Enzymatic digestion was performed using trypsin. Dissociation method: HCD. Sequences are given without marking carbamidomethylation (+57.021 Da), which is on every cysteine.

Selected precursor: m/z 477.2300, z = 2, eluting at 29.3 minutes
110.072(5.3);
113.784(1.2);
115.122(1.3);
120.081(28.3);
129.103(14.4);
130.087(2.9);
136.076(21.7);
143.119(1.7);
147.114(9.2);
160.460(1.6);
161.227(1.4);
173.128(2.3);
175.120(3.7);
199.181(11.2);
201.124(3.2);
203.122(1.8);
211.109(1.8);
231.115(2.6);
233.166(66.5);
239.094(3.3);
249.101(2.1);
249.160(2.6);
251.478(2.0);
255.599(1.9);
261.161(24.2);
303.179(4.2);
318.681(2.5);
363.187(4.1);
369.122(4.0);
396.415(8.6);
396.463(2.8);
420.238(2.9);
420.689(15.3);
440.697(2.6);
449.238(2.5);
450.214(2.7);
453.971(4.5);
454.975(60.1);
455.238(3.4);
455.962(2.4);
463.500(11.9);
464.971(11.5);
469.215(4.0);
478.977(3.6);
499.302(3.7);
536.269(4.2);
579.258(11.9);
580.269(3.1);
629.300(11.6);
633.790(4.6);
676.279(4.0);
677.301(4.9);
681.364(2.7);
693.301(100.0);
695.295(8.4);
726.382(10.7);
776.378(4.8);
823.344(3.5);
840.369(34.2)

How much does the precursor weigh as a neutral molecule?
That works out to 952.445 Da: (m/z − 1.00728) × 2.

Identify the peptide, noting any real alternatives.
- IFNEM[+15.9949]QR [high, 99%]

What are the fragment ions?
693.301	y_5
233.166	a_2
840.369	y_6
120.081	imm(F)
261.161	b_2
420.689	y_6²⁺
579.258	y_4
629.300	y_5-CH4SO
303.179	y_2
676.279	y_5-NH3
175.120	y_1
823.344	y_6-NH3
450.214	y_3